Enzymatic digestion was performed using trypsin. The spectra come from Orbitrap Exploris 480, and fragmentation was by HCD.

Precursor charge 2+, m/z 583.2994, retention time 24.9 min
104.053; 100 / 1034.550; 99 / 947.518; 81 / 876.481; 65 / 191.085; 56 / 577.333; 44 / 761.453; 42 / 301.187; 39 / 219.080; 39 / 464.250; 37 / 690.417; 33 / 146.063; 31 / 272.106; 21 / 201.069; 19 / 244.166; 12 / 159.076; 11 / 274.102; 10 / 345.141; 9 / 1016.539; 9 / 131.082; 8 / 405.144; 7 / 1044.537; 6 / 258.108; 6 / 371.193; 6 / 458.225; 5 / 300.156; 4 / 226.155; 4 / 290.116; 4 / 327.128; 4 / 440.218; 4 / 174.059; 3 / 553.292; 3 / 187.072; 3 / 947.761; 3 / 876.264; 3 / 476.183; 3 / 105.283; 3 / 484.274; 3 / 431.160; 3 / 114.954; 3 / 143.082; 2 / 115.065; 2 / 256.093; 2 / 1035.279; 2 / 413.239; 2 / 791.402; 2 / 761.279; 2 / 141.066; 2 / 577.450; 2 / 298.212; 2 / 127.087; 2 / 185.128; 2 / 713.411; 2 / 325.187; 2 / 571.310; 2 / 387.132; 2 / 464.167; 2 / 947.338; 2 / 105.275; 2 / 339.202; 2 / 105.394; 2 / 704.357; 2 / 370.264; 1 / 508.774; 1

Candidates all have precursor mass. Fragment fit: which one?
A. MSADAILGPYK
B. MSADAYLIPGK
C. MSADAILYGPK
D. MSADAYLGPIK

The answer is C. b and y ion matches: 11 for A, 10 for B, 13 for C and 9 for D.

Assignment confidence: 0.99
Assignments:
104.053 imm. M
131.082 internal SA-28
141.066 internal SA-18
159.076 internal SA
185.128 internal AI
187.072 internal AD
191.085 a2
201.069 b2-18
219.080 b2
226.155 y2-18
244.166 y2
256.093 internal SAD-18
258.108 internal ADA
272.106 b3-18
274.102 internal SAD
290.116 b3
298.212 internal AIL
300.156 internal DAI
301.187 y3
345.141 internal SADA
371.193 internal ADAI
387.132 b4-18
405.144 b4
413.239 internal DAIL
464.250 y4
476.183 b5
508.774 y10-18^2
577.333 y5
690.417 y6
761.453 y7
876.481 y8
947.518 y9
1016.539 y10-18
1034.550 y10